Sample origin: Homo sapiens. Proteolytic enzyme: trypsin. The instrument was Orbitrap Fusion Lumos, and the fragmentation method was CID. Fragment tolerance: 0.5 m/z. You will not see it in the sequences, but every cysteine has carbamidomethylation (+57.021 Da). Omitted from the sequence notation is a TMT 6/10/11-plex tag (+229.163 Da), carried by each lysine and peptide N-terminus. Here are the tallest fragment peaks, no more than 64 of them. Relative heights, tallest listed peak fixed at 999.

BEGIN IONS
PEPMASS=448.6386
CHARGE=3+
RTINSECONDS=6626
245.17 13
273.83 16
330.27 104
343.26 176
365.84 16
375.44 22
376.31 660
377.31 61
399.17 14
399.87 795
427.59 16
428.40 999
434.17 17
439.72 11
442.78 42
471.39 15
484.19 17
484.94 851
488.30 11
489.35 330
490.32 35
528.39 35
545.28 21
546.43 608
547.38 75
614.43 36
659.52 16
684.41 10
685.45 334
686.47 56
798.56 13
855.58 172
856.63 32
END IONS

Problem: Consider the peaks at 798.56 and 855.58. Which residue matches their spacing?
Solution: gap=57.02; residue=glycine (G); residue mass=57.02

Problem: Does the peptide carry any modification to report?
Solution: None to report.

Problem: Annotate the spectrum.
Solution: 376.31 y(1) +K, 489.35 y(2) +L, 546.43 y(3) +G, 659.52 y(4) +L, 330.27 y(4)^2+, 614.43 b(4), 685.45 b(5) +A, 343.26 b(5)^2+, 798.56 b(6) +L, 399.87 b(6)^2+, 855.58 b(7) +G, 428.40 b(7)^2+, 484.94 b(8)^2+ +L, 528.39 y(3)-H2O, 442.78 prec-H2O^3+, 377.31 y(1) iso1, 490.32 y(2) iso1, 547.38 y(3) iso1, 686.47 b(5) iso1, 856.63 b(7) iso1

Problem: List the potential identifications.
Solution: SALLALGLK (0.99)